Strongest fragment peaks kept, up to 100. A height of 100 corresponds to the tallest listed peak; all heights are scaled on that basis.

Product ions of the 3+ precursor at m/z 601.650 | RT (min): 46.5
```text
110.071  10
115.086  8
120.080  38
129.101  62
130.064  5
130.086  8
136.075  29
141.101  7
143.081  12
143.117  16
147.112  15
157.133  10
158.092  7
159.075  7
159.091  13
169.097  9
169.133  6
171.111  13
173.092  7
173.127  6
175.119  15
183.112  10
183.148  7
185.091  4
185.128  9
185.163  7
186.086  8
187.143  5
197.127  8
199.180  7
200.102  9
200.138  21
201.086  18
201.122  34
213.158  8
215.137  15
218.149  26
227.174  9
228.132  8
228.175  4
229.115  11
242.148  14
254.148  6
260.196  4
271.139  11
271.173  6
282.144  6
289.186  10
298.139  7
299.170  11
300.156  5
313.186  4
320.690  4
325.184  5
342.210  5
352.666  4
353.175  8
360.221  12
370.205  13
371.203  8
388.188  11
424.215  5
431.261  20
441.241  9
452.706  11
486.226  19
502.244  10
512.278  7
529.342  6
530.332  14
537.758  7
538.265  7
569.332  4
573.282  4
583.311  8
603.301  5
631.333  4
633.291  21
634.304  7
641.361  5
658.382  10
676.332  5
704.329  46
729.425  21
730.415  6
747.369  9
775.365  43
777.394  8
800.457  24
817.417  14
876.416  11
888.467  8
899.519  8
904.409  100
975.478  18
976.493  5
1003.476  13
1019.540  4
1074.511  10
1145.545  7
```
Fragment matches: 218.149 (y2), 289.186 (y3), 360.221 (y4), 431.261 (y5), 530.332 (y6), 658.382 (y7), 729.425 (y8), 800.457 (y9), 899.519 (y10), 371.203 (b3), 486.226 (b4), 633.291 (b5), 704.329 (b6), 352.666 (b6++), 775.365 (b7), 388.188 (b7++), 904.409 (b8), 452.706 (b8++), 1003.476 (b9), 502.244 (b9++), 1074.511 (b10), 537.758 (b10++), 1145.545 (b11), 573.282 (b11++), 200.138 (y2-H2O), 201.122 (y2-NH3), 271.173 (y3-H2O), 342.210 (y4-H2O), 641.361 (y7-NH3), 120.080 (b2-NH3++), 676.332 (a6), 747.369 (a7), 876.416 (a8), 975.478 (a9), 115.086 (int. AA-CO), 143.081 (int. AA), 143.117 (int. VA-CO), 171.111 (int. VA), 173.092 (int. AE-CO), 200.102 (int. AQ), 201.086 (int. AE), 228.132 (int. QV), 229.115 (int. EV), 242.148 (int. VAA), 271.139 (int. AAQ), 299.170 (int. AQV), 313.186 (int. VAAA), 370.205 (int. VAAQ)
Peptide matches:
  RVDDFAAEVAAQVAAAKA (almost certain, 99%)
Mods: none; Chemical formula: C78H127N23O26; Cleavages seen: 14 of 17; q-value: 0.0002; Neutral mass: 1801.928 Da; Order not fixed by the main ion series: R1-D3, K17-A18

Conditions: The study tests how 312 therapeutic compounds affect the metaproteomes of six ex vivo cultured human gut microbiota, looking at functional redundancy and antimicrobial resistance proteins. This deposit holds two label-free runs from the drug-screen plates. The sample: organism: human gut metagenome; material: feces (ex vivo cultured gut microbiota). Protease: trypsin. Setup: Orbitrap Exploris 480, HCD.